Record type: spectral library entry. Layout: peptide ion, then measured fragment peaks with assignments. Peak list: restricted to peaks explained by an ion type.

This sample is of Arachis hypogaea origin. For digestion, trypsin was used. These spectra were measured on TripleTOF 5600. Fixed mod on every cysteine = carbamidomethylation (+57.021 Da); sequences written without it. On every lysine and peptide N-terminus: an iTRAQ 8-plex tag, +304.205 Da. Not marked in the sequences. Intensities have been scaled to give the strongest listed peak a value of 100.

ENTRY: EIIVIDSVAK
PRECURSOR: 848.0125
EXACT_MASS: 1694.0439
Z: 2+
m/z | norm. int. [%] | ion
305.21 | 17 | whole tag
406.27 | 14 | a(1)
434.25 | 86 | b(1)
451.31 | 37 | y(1)
519.35 | 12 | a(2)
522.36 | 15 | y(2)
547.34 | 61 | b(2)
632.42 | 8 | a(3)
660.42 | 46 | b(3)
708.46 | 15 | y(4)
759.49 | 23 | b(4)
872.58 | 11 | b(5)
936.58 | 9 | y(6)
987.60 | 13 | b(6)
1035.65 | 9 | y(7)
1148.74 | 11 | y(8)
1261.80 | 11 | y(9)
1695.05 | 100 | p
Match confidence: high, 99%

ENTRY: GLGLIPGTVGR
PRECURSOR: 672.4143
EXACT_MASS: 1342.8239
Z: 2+
m/z | norm. int. [%] | ion
175.12 | 4 | y(1)
232.14 | 2 | y(2)
362.23 | 8 | b(1)
447.32 | 4 | a(2)
475.32 | 3 | b(2)
532.35 | 5 | b(3)
569.30 | 4 | y(6)-NH3
586.33 | 12 | y(6)
699.42 | 5 | y(7)
758.51 | 5 | b(5)
812.50 | 2 | y(8)
869.53 | 8 | y(9)
982.62 | 3 | y(10)
1343.83 | 100 | p
Match confidence: high, 99%